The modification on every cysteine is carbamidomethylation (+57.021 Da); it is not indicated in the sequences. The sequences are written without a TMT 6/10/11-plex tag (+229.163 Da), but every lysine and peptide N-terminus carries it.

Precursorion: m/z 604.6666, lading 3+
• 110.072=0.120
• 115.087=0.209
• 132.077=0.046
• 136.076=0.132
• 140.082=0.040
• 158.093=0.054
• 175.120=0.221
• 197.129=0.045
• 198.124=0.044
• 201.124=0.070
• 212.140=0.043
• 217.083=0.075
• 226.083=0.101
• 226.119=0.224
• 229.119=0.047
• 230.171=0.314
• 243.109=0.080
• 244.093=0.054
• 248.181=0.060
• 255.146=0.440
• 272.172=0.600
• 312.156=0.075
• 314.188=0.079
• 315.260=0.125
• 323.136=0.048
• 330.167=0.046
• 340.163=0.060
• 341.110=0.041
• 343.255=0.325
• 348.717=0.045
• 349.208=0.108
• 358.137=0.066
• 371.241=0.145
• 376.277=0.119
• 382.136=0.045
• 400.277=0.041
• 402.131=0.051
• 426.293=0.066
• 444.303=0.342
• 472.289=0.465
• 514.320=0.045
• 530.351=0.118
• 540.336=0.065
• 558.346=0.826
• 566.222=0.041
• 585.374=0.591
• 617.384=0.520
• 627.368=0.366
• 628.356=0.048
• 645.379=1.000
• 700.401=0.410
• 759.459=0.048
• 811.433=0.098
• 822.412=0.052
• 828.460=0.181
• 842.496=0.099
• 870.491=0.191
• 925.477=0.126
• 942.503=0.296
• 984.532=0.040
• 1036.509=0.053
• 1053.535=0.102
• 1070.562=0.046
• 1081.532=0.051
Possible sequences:
* LTNSPQNQN[Deamidated]ITVPR (0.99)
Modified residues: deamidation on N9
Molecular formula: C74[13C]4H131N22[15N]O26
Calculated monoisotopic mass: 1810.9740 Da
Precursor error: +2.2 ppm
Explained intensity: 84%
Cleavages seen: 13 of 13
Source protein: Coagulation factor V (F5, O88783)
Position in protein: 951-964
Taxon: Mus musculus
Neutral mass: 1810.978 Da
Residues whose order the peaks leave open: none
Explained peaks: 158.093: y_1-NH3, 175.120: y_1, 197.129: internal VP, 198.124: internal PQ-CO, 201.124: internal TV, 226.119: internal PQ, 229.119: internal N[Deamidated]I, 230.171: cleaved tag, 243.109: internal QN, 244.093: internal QN[Deamidated], 255.146: y_2-NH3, 272.172: y_2, 312.156: internal N[Deamidated]IT-H2O, 315.260: a_1, 330.167: internal N[Deamidated]IT, 340.163: internal PQN, 343.255: b_1, 358.137: internal NQN[Deamidated], 371.241: y_3, 426.293: b_2-H2O, 444.303: b_2, 472.289: y_4, 530.351: a_3, 540.336: b_3-H2O, 558.346: b_3, 585.374: y_5, 617.384: a_4, 627.368: b_4-H2O, 628.356: b_4-NH3, 645.379: b_4, 700.401: y_6, 811.433: y_7-NH3, 828.460: y_7, 842.496: a_6, 870.491: b_6, 925.477: y_8-NH3, 942.503: y_8, 984.532: b_7, 1053.535: y_9-NH3, 1070.562: y_9

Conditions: The biological material was derived from Mus musculus. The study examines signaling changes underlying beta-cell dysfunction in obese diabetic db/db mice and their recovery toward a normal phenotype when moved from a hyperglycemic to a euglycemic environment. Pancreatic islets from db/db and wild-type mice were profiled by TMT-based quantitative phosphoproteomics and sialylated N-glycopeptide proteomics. Recorded for this sample: strain: C57BL/6J; material: pancreatic islets.